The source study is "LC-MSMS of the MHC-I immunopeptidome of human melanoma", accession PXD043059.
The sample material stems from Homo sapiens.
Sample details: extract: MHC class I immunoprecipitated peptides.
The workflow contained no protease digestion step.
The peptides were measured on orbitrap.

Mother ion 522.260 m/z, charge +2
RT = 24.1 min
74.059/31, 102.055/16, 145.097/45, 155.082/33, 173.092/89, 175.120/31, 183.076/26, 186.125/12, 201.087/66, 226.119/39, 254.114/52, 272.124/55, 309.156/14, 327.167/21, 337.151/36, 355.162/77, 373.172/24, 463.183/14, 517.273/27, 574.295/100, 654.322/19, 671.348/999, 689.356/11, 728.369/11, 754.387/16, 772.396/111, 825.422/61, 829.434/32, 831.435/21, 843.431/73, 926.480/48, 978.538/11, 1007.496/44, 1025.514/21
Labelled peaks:
- 74.059: imm(T)
- 102.055: a1
- 155.082: int. PG
- 173.092: a2
- 175.120: y1
- 183.076: b2-H2O
- 201.087: b2
- 254.114: b3-H2O
- 272.124: b3
- 327.167: int. ATPG
- 355.162: b4-H2O
- 373.172: b4
- 517.273: y5
- 574.295: y6
- 654.322: y7-NH3
- 671.348: y7
- 754.387: y8-H2O
- 772.396: y8
- 825.422: y9-H2O
- 843.431: y9
Best match: EAATPGGGVER, 0.99
Mods: none; Formula: C42H70N14O17; Share of listed intensity explained: 84%; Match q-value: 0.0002; Taxon: Homo sapiens; Precursor neutral mass: 1042.505 Da; Residues whose order the peaks leave open: E1-A2, G7-E10